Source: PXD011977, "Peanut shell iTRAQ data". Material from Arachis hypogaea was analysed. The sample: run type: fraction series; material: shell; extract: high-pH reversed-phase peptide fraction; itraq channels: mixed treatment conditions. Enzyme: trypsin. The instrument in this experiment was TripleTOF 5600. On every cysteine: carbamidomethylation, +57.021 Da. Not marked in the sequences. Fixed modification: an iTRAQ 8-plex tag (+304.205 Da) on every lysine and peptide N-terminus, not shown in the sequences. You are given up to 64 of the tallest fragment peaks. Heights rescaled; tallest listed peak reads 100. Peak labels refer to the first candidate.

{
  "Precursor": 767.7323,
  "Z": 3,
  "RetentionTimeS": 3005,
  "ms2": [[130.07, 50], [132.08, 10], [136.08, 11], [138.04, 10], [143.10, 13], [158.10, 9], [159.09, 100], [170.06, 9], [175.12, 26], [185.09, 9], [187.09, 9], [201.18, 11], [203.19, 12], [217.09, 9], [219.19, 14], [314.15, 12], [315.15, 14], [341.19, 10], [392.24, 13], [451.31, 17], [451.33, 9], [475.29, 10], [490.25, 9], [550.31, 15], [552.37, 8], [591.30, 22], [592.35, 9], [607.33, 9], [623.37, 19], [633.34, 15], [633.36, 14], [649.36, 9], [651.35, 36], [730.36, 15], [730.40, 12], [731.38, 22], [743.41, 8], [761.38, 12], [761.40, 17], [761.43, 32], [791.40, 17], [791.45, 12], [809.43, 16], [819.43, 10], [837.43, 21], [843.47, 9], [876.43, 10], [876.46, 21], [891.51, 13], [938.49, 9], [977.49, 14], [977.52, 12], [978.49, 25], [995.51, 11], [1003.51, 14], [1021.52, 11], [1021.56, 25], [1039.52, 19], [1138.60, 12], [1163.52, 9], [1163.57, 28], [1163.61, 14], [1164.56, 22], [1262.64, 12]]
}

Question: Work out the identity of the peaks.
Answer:
175.12 → y1
591.30 → y5
761.40 → y7
876.43 → y8
977.49 → y9
1163.57 → y10
1262.64 → y11
392.24 → b1
550.31 → b3
651.35 → b4
837.43 → b5
938.49 → b6
1039.52 → b7
1138.60 → b8
743.41 → y7-H2O
633.36 → b4-H2O
819.43 → b5-H2O
1021.52 → b7-H2O
809.43 → a5
159.09 → imm(W)

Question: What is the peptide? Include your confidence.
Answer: STGTWTTVWTDGLTSLDR
Estimated confidence: firm

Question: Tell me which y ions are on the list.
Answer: y1, y5, y7, y8, y9, y10 and y11.

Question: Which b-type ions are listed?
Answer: b1, b3, b4, b5, b6, b7 and b8.